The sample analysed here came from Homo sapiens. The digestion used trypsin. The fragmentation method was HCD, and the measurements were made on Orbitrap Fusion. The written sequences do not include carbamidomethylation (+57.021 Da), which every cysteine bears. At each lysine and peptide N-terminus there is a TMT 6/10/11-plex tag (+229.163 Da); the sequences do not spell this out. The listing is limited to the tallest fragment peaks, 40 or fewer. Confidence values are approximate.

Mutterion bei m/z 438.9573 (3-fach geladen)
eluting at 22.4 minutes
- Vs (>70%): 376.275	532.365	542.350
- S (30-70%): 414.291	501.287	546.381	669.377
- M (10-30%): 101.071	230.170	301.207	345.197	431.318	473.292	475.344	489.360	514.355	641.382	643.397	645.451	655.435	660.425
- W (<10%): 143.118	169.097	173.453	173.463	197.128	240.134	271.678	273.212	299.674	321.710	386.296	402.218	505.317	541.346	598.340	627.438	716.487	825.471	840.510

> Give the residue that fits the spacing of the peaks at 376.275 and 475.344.
They sit 99.069 apart, and that matches valine (V) (residue mass 99.068).

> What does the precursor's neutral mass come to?
1313.850 Da, which is the difference m/z − 1.00728 multiplied by 3.

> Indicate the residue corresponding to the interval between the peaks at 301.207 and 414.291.
Peak-to-peak difference 113.084; matches leucine or isoleucine (L/I), residue mass 113.084.

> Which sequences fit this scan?
#1 ALQIQGVK (0.99)

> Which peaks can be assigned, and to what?
101.07 → imm Q
230.17 → whole tag
273.21 → a1
301.21 → b1
376.28 → y1
386.30 → a2
414.29 → b2
475.34 → y2
514.36 → a3
532.37 → y3
542.35 → b3
627.44 → a4
643.40 → y4-NH3
655.44 → b4
660.43 → y4
840.51 → b6

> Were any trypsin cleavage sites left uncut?
No missed sites.